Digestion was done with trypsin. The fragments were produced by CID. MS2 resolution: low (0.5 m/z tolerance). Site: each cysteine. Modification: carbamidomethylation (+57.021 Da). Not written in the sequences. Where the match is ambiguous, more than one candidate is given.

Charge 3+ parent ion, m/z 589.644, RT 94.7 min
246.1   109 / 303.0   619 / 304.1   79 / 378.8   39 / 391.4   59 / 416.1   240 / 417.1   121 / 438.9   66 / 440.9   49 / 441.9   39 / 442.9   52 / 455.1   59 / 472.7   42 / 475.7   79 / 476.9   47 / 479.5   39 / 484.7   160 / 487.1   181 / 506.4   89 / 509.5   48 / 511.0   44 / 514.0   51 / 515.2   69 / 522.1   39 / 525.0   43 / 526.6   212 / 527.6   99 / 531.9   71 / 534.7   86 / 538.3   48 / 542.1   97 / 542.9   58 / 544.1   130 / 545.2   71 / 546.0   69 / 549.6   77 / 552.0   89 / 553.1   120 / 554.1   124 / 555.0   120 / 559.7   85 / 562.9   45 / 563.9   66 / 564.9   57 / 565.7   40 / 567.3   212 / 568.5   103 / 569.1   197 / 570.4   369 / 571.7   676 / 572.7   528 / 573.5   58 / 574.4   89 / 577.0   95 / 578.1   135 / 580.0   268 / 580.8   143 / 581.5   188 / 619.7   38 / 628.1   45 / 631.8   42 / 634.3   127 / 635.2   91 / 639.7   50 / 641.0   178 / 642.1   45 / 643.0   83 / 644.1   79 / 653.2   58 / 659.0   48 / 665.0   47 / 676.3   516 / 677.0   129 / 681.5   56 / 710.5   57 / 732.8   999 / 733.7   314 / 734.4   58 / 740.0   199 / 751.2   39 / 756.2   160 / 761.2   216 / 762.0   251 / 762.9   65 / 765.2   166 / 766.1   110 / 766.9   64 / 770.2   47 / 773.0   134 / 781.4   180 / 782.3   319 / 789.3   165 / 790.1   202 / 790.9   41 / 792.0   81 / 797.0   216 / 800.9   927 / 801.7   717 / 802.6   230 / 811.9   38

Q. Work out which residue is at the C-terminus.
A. R (arginine).

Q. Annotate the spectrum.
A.
- y2, 246.1
- y3, 303.0
- y4, 416.1
- y5, 487.1
- y9++, 506.4
- b5, 544.1
- b10++, 567.3
- y6, 634.3
- b11++, 641.0
- b12++, 676.3
- y12++, 677.0
- b13++, 732.8
- b7, 756.2
- b14++, 761.2
- y7, 781.4
- y14++, 782.3
- b15++, 797.0

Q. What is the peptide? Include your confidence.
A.
* GM[+15.9949]PLEVITEFFALGAR - 99%

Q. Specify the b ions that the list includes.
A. b5, b7, b10, b11, b12, b13, b14 and b15.

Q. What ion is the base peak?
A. mz=732.8; ion=b13++; description=the first 13 residues (GMPLEVITEFFAL), charge 2+

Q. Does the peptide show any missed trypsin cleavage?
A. Zero.